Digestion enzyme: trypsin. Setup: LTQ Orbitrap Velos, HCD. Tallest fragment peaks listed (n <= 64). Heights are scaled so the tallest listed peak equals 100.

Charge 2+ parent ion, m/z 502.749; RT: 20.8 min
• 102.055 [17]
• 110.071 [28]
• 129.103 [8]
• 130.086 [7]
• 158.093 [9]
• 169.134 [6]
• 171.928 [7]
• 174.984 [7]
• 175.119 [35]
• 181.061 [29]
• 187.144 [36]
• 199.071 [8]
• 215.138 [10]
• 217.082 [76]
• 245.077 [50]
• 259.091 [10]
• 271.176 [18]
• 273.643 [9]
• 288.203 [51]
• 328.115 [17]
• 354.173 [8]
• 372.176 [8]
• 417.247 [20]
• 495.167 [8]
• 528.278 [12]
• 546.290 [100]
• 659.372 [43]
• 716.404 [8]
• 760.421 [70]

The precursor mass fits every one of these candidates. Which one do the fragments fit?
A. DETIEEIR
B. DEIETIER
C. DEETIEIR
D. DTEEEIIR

Choose A, DETIEEIR. The b and y ions that match come to 7 for A, 4 for B, 5 for C and 4 for D.

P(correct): 0.99
Fragment matches: Imm-E at 102.055, y1-NH3 at 158.093, y1 at 175.119, int(TI-CO) at 187.144, int(TI) at 215.138, a2 at 217.082, b2 at 245.077, int(EE) at 259.091, y2-NH3 at 271.176, y2 at 288.203, b3-H2O at 328.115, int(IEE) at 372.176, y3 at 417.247, y4-H2O at 528.278, y4 at 546.290, y5 at 659.372, y6 at 760.421